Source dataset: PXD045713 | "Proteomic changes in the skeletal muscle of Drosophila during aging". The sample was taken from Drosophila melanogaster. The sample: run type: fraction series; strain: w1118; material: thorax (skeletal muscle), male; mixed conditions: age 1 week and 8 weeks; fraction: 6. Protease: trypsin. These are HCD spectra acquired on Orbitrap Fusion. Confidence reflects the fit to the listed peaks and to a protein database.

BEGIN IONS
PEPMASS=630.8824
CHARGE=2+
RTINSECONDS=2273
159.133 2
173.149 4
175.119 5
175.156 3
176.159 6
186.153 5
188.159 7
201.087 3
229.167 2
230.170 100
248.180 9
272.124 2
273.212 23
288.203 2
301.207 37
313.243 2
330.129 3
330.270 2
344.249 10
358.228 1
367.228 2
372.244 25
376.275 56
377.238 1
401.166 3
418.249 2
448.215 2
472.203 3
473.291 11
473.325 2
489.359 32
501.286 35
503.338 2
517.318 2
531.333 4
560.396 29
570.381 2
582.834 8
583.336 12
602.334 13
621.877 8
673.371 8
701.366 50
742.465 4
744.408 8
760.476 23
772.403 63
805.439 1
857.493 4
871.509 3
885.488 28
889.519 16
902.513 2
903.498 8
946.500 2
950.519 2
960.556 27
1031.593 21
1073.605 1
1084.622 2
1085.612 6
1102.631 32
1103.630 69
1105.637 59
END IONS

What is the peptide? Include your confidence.
(tmt)-AAEEAALK(tmt) 0.98

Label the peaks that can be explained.
201.087	int AE
230.170	cleaved tag
272.124	int EAA
273.212	a1
301.207	b1
330.129	int AEE
344.249	a2
372.244	b2
376.275	y1
401.166	int AEEA
473.291	a3
489.359	y2
501.286	b3
560.396	y3
621.877	prec-H2O 2+
673.371	a5
701.366	b5
742.465	y5-H2O
744.408	a6
760.476	y5
772.403	b6
857.493	a7
871.509	y6-H2O
885.488	b7
889.519	y6
960.556	y7

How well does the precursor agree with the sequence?
The calculated m/z equals 630.8818; accordingly, the error equals +0.9 ppm.

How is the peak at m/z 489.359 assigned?
m/z 489.359 = y2; the last 2 residues (LK), charge 1+.

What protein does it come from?
Uncharacterized protein CG45076 (CG45076, C0HK92), residues 456 to 463.